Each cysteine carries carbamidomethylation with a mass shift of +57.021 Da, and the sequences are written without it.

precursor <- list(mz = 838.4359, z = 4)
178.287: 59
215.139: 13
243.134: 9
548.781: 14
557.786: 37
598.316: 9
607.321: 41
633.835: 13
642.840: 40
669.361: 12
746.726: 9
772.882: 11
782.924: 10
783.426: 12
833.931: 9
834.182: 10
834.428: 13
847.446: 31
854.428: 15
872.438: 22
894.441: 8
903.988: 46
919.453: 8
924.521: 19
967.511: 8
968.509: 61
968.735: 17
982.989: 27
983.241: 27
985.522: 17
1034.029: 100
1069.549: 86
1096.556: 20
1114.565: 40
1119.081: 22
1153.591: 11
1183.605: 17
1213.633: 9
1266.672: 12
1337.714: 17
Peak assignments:
  215.139 a2
  243.134 b2
  548.781 b10-H2O²⁺
  557.786 b10²⁺
  598.316 b11-H2O²⁺
  607.321 b11²⁺
  633.835 y10²⁺
  642.840 b12²⁺
  669.361 y11²⁺
  772.882 b14²⁺
  782.924 y13²⁺
  783.426 y13²⁺ 13C
  833.931 precursor-H2O⁴⁺
  834.182 precursor-NH3⁴⁺
  834.428 precursor-NH3⁴⁺ 13C
  847.446 y14²⁺
  854.428 b8-H2O
  872.438 b8
  903.988 y15²⁺
  924.521 y7
  967.511 b9-H2O
  968.509 y16²⁺
  985.522 b9
  1034.029 y17²⁺
  1069.549 y18²⁺
  1096.556 b10-H2O
  1114.565 b10
  1119.081 y19²⁺
  1153.591 y9
  1183.605 y20²⁺
  1213.633 b11
  1266.672 y10
  1337.714 y11
Putative peptide: ELGTKDDLLEVAMELENIALNDPYFIEKK
Probability correct: 99%
Other candidates: none
Modifications: none
Elemental formula: C150H240N34O50S
Calculated mass: 3349.7003 Da
Precursor error: +4.2 ppm
Matched intensity: 84%
Bonds covered: 14 of 28
From protein: Citrate synthase (gltA, P0ABH7)
Precursor neutral mass: 3349.714 Da

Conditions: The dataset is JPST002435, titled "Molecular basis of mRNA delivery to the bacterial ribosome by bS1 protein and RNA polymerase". The sample under study is from Escherichia coli. Sample conditions: fraction: peptide SEC fraction 5. Cleavage enzyme: trypsin. Mass spectrometer: Orbitrap Fusion Lumos. Fragmentation method: HCD.